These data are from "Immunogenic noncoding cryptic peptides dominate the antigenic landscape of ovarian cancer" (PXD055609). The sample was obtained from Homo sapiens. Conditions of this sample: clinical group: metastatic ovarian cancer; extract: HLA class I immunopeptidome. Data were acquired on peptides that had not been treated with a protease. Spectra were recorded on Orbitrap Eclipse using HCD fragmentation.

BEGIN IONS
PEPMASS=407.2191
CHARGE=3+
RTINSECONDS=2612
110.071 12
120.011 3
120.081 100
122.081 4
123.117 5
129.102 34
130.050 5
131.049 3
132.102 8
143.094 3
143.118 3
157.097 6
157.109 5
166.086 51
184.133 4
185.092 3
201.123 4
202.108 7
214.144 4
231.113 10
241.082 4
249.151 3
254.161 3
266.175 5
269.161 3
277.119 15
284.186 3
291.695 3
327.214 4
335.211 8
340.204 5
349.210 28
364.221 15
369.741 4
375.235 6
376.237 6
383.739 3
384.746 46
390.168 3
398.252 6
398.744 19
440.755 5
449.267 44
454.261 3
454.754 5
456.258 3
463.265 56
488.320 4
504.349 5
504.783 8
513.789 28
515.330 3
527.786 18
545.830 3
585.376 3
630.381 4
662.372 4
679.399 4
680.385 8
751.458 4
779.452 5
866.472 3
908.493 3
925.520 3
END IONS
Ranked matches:
* RPRSISVEEF (confidence 0.99)
PTMs: none
Elemental formula: C53H86N16O17
Calculated mass: 1218.6357 Da
Precursor mass error: -0.2 ppm
Explained intensity: 48%
Cleavages seen: 6 of 9
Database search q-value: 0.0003
Protein: Probable helicase senataxin (SETX, Q7Z333)
Protein's organism: Homo sapiens
Neutral mass: 1218.635 Da
Order taken from the database: R1-P2, R3-S4, I5-S6
Fragment assignments:
120.081,imm. F
463.265,b8++
166.086,y1
349.210,b6++
398.744,b7++
527.786,b9++
277.119,y2-H2O
680.385,b6-NH3
454.754,b8-NH3++
340.204,b6-H2O++
779.452,b7-NH3
679.399,b6-H2O
201.123,internal SI
254.161,b2
249.151,b4++
454.261,b8-H2O++
925.520,b8
908.493,b8-NH3